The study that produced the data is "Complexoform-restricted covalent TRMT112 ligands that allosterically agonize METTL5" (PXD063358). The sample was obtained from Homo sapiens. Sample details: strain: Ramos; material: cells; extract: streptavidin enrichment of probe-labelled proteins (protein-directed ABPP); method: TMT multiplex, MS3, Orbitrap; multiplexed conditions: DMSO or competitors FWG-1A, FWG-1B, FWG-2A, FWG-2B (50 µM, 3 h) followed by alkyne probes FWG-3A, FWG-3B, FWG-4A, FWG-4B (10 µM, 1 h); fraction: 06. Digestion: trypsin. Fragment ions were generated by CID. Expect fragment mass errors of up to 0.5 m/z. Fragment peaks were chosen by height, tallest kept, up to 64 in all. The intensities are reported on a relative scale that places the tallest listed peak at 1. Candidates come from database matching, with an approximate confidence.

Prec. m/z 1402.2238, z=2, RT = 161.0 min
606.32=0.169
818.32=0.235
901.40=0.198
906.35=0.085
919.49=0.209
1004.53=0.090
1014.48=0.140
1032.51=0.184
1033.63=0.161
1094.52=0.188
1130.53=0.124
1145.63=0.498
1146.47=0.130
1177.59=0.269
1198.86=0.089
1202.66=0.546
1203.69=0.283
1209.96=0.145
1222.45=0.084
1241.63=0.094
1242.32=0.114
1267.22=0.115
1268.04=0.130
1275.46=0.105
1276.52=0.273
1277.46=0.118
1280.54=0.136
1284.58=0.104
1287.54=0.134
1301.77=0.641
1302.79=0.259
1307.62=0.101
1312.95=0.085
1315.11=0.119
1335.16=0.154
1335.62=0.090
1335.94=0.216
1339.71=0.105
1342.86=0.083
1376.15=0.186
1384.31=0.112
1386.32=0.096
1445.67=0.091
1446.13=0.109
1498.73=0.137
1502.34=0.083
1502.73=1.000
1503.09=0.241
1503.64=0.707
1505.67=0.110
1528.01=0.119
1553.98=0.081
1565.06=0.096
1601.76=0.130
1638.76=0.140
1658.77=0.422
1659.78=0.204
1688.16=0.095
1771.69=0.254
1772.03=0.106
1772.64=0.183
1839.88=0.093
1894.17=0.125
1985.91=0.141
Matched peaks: 1276.52 is y11, 1502.73 is y13 +PE, 1601.76 is y14 +V, 1658.77 is y15 +G, 1771.69 is y16 +I, 1985.91 is y18 +TI, 606.32 is b3 +(+304.21)-EGD, 818.32 is b5 +VI, 919.49 is b6 +T, 1032.51 is b7 +I, 1145.63 is b8 +I, 1202.66 is b9 +G, 1301.77 is b10 +V, 901.40 is b6-H2O, 1014.48 is b7-H2O, 1004.53 is a7, 1146.47 is b8 isotope, 1203.69 is b9 isotope, 1277.46 is y11 isotope, 1302.79 is b10 isotope, 1659.78 is y15 isotope
Suggested sequence: (+304.21)-EGDVITIIGVPEPGWFEGELEGR
Probability correct: 90%
Modifications: a TMTpro tag on the N-terminus
Calculated mass: 2802.4401 Da
Intensity explained: 51%
Bond coverage: 8 of 22
From protein: Dynamin-binding protein (DNMBP, Q6XZF7)
Position in protein: 168-190